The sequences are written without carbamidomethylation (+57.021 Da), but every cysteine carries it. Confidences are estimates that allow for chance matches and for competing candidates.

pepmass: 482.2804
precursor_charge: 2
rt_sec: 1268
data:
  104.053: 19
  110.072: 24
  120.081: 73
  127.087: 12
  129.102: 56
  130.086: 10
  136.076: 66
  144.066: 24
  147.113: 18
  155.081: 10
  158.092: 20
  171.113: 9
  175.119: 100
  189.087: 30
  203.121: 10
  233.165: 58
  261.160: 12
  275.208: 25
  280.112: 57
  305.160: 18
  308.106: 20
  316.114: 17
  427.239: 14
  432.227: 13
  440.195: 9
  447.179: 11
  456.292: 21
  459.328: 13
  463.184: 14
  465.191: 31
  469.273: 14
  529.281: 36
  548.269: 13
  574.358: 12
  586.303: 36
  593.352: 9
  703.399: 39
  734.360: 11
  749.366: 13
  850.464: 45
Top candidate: IFEDAIKK
Confidence in the match: 99%
Formula: C45H74N10O13 | Monoisotopic mass: 962.5437 Da | Error: +2.7 ppm | Backbone bonds with an ion: 6 of 7 | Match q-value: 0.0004 | Protein's organism: Chlamydomonas reinhardtii | Neutral mass: 962.546 Da | Order not shown by the fragments: A5-I6
Fragment annotation: 120.081 (imm. F) | 129.102 (y1-H2O) | 130.086 (y1-NH3) | 147.113 (y1) | 233.165 (a2) | 261.160 (b2) | 275.208 (y2) | 316.114 (internal-EDA) | 459.328 (y4) | 463.184 (internal-FEDA) | 574.358 (y5) | 703.399 (y6) | 850.464 (y7)
Another precursor seems to contribute: DTYGPPMGK (2+, m/z 483.22): 432.227 (y4) | 529.281 (y5) | 586.303 (y6) | 749.366 (y7)

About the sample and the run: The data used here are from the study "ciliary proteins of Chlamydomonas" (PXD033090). Organism(s): Chlamydomonas reinhardtii. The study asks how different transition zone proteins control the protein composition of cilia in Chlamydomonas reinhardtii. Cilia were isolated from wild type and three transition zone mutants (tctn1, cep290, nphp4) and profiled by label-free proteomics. Recorded for this sample: strain: 21gr (CC-1690, mt+); genotype: wild type; material: cilia. Proteins were cut into peptides with trypsin. Fragmentation was carried out by HCD, with Q Exactive HF as the instrument.